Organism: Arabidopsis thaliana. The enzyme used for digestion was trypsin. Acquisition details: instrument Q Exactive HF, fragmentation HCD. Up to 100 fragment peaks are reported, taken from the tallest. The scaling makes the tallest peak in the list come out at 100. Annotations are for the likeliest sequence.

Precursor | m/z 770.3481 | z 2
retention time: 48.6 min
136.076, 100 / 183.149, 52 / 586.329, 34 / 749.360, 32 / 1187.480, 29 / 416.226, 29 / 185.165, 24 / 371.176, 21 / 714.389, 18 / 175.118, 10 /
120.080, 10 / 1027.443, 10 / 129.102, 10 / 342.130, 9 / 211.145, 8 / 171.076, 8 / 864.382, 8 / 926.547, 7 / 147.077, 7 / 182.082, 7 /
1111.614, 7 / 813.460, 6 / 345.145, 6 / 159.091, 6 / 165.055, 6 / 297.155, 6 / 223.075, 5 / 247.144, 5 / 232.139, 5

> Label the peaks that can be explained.
175.12: y1; 232.14: y2; 416.23: y4; 749.36: y7; 864.38: y8; 1027.44: y9; 1187.48: y10; 183.15: int PI-CO; 211.15: int PI; 371.18: int PIC(+57.02); 120.08: imm(F); 136.08: imm(Y)

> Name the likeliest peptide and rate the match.
1. AAPIC(+57.02)YDGFEPSGR - secure, 99%

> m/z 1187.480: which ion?
That's y10 at m/z 1187.480, in other words the last 10 residues (CYDGFEPSGR), charge 1+.

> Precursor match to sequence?
Calculated m/z 770.3485 implies an error of -0.5 ppm.

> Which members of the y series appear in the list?
y1, y2, y4, y7, y8, y9 and y10.